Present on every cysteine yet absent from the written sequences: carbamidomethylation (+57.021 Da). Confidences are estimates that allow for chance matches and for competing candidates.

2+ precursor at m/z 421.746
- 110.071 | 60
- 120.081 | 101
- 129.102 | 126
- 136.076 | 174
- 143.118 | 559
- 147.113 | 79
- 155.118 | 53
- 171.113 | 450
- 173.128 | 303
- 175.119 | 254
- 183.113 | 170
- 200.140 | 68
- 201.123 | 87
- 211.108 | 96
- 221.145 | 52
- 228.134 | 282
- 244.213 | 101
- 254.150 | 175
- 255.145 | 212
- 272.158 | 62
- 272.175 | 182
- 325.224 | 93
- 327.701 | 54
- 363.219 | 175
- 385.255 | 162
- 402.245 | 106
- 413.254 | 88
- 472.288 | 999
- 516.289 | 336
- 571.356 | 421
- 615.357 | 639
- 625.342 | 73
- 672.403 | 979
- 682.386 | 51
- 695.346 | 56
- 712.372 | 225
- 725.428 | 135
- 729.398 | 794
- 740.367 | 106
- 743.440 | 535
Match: INVNNIR
Conf.: 98%
Order taken from the database: N5-I6
Peak annotations:
- 110.071 | 60 [?]
- 120.081 | 101 [?]
- 129.102 | 126 [?]
- 136.076 | 174 [?]
- 143.118 | 559 [?]
- 147.113 | 79 [?]
- 155.118 | 53 [?]
- 171.113 | 450 [?]
- 173.128 | 303 [?]
- 175.119 | 254 [y1+]
- 183.113 | 170 [?]
- 200.140 | 68 [a2+]
- 201.123 | 87 [?]
- 211.108 | 96 [b2-NH3+]
- 221.145 | 52 [?]
- 228.134 | 282 [b2+]
- 244.213 | 101 [?]
- 254.150 | 175 [?]
- 255.145 | 212 [?]
- 272.158 | 62 [?]
- 272.175 | 182 [?]
- 325.224 | 93 [?]
- 327.701 | 54 [?]
- 363.219 | 175 [?]
- 385.255 | 162 [?]
- 402.245 | 106 [y3+]
- 413.254 | 88 [?]
- 472.288 | 999 [?]
- 516.289 | 336 [y4+]
- 571.356 | 421 [?]
- 615.357 | 639 [y5+]
- 625.342 | 73 [?]
- 672.403 | 979 [?]
- 682.386 | 51 [?]
- 695.346 | 56 [?]
- 712.372 | 225 [y6-NH3+]
- 725.428 | 135 [?]
- 729.398 | 794 [y6+]
- 740.367 | 106 [?]
- 743.440 | 535 [?]

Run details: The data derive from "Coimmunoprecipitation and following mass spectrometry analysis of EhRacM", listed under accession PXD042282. Source organism: Entamoeba histolytica HM-1:IMSS. Proteolysis was carried out with trypsin. The instrument used was Orbitrap Fusion Lumos.